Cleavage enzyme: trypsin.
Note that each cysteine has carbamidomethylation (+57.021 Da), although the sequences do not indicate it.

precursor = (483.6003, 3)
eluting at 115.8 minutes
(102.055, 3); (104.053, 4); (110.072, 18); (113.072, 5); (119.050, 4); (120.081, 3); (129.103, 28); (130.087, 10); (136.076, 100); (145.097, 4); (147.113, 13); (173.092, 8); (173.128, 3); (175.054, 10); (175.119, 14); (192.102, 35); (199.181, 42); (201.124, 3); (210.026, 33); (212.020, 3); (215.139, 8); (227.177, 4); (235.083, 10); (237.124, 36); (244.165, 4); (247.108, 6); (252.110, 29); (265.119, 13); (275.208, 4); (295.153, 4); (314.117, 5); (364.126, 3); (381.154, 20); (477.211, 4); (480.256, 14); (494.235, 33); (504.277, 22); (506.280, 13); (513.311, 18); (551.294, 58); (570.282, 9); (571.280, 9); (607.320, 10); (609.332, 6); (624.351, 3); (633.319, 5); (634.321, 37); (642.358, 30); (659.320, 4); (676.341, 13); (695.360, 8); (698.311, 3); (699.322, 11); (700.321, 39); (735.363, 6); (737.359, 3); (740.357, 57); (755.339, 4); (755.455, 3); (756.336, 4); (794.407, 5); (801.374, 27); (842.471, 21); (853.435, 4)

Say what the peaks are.
b4 (494.235); y5 (642.358); b2 (252.110); y1-H2O (129.103); y7 (842.471); b3 (381.154); y4 (513.311); imm(H) (110.072); b6-H2O (676.341); y1 (147.113); b5 (607.320); b2-NH3 (235.083); y1-NH3 (130.087); b4-NH3 (477.211); y2 (275.208); b3-NH3 (364.126); imm(E) (102.055); y5-H2O (624.351)

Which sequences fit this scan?
NHEILSLETHKK - firm

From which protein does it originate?
Bifunctional diaminohydroxyphosphoribosylaminopyrimidine deaminase/5-amino-6-(5-phosphoribosylamino)uracil reductase (B0X41_01965, A0AB36KFF7, Helicobacter pylori), residues 36 to 47; number of other genes with the same peptide: 27.